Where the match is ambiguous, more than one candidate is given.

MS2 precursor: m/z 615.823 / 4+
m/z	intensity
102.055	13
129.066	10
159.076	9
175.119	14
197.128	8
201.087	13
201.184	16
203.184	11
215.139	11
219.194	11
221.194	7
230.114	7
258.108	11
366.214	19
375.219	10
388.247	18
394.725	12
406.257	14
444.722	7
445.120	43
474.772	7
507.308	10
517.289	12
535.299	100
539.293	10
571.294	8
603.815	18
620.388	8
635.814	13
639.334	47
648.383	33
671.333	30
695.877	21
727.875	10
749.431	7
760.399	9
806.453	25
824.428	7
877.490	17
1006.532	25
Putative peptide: (itraq8)-TEITGAEIAEEM(ox)EK(itraq8)ER
Confidence: high
PTMs: an iTRAQ 8-plex tag on the N-terminus, oxidation on M12 and an iTRAQ 8-plex tag on K14
Calculated mass: 2459.2675 Da
Share of listed intensity explained: 74%
Bonds covered: 11 of 15
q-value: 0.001
Stretches of unproven order: E11-E15
Ion assignments: 102.055 E immonium; 129.066 internal-GA; 159.076 internal-TG; 175.119 y1; 197.128 internal-IT-H2O; 201.087 internal-AE; 215.139 internal-IT; 230.114 internal-TGA; 258.108 internal-GAE; 406.257 b1; 507.308 a2; 517.289 b2-H2O; 535.299 b2; 539.293 y6-CH4SO²⁺; 571.294 y6²⁺; 603.815 y7-CH4SO²⁺; 620.388 a3; 635.814 y7²⁺; 639.334 y8-CH4SO²⁺; 648.383 b3; 671.333 y8²⁺; 695.877 y9-CH4SO²⁺; 727.875 y9²⁺; 749.431 b4; 806.453 b5; 877.490 b6; 1006.532 b7

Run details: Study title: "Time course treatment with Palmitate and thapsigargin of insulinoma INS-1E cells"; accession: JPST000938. Derived from Rattus rattus. The sample: material: INS-1E insulinoma cells; strain: INS-1E. Protease: trypsin. Peptides were fragmented with HCD and the spectra were recorded on LTQ Orbitrap Velos.